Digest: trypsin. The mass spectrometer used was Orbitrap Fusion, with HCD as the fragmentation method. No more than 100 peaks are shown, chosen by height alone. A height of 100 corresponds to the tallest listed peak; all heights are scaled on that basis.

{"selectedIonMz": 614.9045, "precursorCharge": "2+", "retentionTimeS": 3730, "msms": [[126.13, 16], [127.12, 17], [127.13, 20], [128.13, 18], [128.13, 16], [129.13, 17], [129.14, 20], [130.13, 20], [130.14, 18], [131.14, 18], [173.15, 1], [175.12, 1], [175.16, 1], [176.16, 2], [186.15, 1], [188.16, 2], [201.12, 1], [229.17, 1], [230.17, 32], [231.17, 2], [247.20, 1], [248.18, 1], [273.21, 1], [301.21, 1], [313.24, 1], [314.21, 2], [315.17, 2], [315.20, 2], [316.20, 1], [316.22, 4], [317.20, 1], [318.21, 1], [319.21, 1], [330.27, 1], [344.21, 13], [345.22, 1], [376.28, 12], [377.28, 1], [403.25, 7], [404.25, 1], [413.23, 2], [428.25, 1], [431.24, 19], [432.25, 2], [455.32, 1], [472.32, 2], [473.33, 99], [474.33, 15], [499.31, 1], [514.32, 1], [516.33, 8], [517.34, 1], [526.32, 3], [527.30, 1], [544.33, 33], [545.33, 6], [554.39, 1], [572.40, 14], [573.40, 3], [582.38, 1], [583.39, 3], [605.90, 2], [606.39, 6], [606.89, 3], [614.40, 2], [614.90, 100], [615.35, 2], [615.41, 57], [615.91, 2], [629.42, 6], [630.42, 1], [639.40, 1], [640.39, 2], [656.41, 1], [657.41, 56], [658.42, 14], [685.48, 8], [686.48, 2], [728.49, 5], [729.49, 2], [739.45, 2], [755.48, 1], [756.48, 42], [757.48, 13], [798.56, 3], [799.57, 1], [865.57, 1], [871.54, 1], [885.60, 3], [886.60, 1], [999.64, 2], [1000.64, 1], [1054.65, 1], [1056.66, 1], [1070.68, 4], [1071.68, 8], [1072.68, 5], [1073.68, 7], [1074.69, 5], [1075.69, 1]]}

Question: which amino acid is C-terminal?
K = lysine.

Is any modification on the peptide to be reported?
Yes. Modification(s): a TMT 6/10/11-plex tag on the N-terminus and a TMT 6/10/11-plex tag on K7.

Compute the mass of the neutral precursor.
1227.794 Da, which is the difference m/z − 1.00728 multiplied by 2.

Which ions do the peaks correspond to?
reporter = 126.13 | reporter = 127.12 | reporter = 127.13 | reporter = 128.13 | reporter = 128.13 | reporter = 129.13 | reporter = 129.14 | reporter = 130.13 | reporter = 130.14 | reporter = 131.14 | int SL = 201.12 | cleaved tag = 230.17 | cleaved tag isotope = 231.17 | int SLL = 314.21 | a1 = 316.22 | b1 = 344.21 | b1 isotope = 345.22 | y1 = 376.28 | y1 isotope = 377.28 | a2 = 403.25 | a2 isotope = 404.25 | b2-H2O = 413.23 | b2 = 431.24 | b2 isotope = 432.25 | y2-H2O = 455.32 | y2 = 473.33 | y2 isotope = 474.33 | a3 = 516.33 | a3 isotope = 517.34 | b3-H2O = 526.32 | b3-NH3 = 527.30 | b3 = 544.33 | b3 isotope = 545.33 | y3-H2O = 554.39 | y3 = 572.40 | y3 isotope = 573.40 | precursor-H2O++ = 605.90 | precursor-NH3++ = 606.39 | precursor-NH3++ isotope = 606.89 | precursor++ = 614.90 | precursor++ isotope = 615.41 | precursor++ 2nd isotope = 615.91 | a4 = 629.42 | a4 isotope = 630.42 | b4-H2O = 639.40 | b4-NH3 = 640.39 | b4 = 657.41 | b4 isotope = 658.42 | y4 = 685.48 | y4 isotope = 686.48 | a5 = 728.49 | a5 isotope = 729.49 | b5-NH3 = 739.45 | b5 = 756.48 | b5 isotope = 757.48 | y5 = 798.56 | y5 isotope = 799.57 | y6 = 885.60 | y6 isotope = 886.60

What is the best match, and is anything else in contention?
1. [+229.1629]-NSLLVPK[+229.1629] | 99%

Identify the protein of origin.
Protein rogdi (rogdi, Q9VVE2), residues 157 to 163.